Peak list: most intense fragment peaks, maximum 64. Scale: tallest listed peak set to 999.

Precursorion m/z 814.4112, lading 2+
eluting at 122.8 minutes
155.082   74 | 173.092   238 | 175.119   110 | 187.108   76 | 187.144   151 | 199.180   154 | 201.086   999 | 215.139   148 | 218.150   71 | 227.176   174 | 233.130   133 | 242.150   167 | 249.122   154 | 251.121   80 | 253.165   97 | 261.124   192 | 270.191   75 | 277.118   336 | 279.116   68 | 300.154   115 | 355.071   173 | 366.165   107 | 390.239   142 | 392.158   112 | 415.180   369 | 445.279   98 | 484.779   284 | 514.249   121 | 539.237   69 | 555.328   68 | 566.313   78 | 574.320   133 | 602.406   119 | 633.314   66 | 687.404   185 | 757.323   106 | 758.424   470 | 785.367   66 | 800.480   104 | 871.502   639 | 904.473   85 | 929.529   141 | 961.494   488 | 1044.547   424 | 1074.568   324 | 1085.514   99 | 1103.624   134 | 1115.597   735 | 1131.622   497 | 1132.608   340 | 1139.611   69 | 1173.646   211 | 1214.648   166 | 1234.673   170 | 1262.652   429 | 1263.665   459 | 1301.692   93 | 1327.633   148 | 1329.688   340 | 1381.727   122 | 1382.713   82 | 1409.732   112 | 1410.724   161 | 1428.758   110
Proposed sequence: LRPLYDIPYMFEA, 99%
Theoretical neutral mass: 1626.8116 Da
Precursor error: -2.3 ppm
Share of listed intensity explained: 37%
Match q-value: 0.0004
Observed mass: 1626.808 Da
Cleavage: one end was not made by the enzyme
Labelled peaks:
- y2-H2O, 201.086
- b7, 871.502
- b9, 1131.622
- b6, 758.424
- b10 isotope, 1263.665
- b10, 1262.652
- b8++, 484.779
- b11 isotope, 1410.724
- a9, 1103.624
- a11, 1381.727
- b11, 1409.732
- y3, 366.165
- y6, 757.323
- b2-NH3, 253.165
- b9++, 566.313
- b2, 270.191

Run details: Origin (species): Cricetulus griseus. Sample details: strain: CHO-K1 (monoclonal antibody producing); material: cells; medium: SFM-II; treatment: temperature shift to 31 °C. Proteins were subjected to digestion with trypsin. Instrument: Orbitrap Eclipse (fragmentation by HCD).